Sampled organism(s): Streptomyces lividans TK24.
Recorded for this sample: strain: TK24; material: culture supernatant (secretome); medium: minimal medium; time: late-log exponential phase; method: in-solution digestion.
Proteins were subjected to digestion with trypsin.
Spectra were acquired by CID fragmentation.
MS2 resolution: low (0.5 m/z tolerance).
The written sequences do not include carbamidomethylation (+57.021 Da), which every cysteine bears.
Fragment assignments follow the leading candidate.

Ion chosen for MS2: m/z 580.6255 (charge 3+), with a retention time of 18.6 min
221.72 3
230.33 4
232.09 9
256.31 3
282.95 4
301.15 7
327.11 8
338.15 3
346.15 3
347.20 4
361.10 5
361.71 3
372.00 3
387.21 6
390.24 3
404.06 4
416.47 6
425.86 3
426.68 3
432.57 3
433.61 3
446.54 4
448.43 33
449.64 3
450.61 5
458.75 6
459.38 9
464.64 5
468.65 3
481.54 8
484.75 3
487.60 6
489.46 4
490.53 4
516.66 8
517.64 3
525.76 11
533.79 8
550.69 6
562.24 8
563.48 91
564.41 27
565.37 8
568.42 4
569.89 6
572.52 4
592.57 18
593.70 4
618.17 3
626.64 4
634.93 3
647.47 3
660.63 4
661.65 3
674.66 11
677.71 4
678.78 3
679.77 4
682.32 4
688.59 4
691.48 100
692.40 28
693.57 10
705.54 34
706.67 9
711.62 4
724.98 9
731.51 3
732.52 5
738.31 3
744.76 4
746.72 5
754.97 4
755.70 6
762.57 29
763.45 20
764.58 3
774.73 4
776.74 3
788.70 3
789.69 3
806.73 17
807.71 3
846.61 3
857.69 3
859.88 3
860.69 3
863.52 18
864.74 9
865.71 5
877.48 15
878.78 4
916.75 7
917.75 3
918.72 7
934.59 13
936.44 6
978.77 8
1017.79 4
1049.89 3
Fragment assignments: 691.48 -> y6, 563.48 -> y5, 705.54 -> b6, 448.43 -> y4, 762.57 -> y7, 692.40 -> y6 iso1, 564.41 -> y5 iso1, 592.57 -> b5, 863.52 -> y8, 806.73 -> b7, 877.48 -> b8, 934.59 -> y9, 525.76 -> b10++, 706.67 -> b6 iso1, 232.09 -> y2, 516.66 -> b10-H2O++, 978.77 -> b9, 593.70 -> b5 iso1, 807.71 -> b7 iso1, 1049.89 -> b10
Hits:
1) ATKYQITATAQDSEGR (0.99)
Elemental formula: C72H118N22O28 | Theoretical neutral mass: 1738.8486 Da | Explained intensity: 56% | Bond coverage: 9 of 15 | Protein match: Lipoprotein (SLIV_13700, A0ABN4DSC4) | Protein's organism: Streptomyces lividans